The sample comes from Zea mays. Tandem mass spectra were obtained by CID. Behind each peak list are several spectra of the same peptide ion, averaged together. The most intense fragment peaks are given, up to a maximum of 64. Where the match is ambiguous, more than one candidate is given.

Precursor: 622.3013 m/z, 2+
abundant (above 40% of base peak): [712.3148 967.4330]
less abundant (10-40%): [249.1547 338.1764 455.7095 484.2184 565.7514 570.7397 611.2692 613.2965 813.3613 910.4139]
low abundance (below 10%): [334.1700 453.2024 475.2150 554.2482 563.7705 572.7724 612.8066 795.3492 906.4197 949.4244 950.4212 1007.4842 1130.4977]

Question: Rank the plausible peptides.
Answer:
1) LYGPTTGTDYR 99%

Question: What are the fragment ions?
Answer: a2 (249.1547); b3 (334.1700); y2 (338.1764); y3 (453.2024); y8^2 (455.7095); y9-H2O^2 (475.2150); y9^2 (484.2184); y4 (554.2482); y10^2 (565.7514); y5 (611.2692); y6 (712.3148); y7-H2O (795.3492); y7 (813.3613); y8 (910.4139); y9-H2O (949.4244); y9-H2O+i (950.4212); y9 (967.4330); y10 (1130.4977)

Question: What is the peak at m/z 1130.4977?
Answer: The peak at m/z 1130.4977 is y10: the last 10 residues (YGPTTGTDYR), charge 1+.

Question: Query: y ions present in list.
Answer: y2, y3, y4, y5, y6, y7, y8, y9 and y10.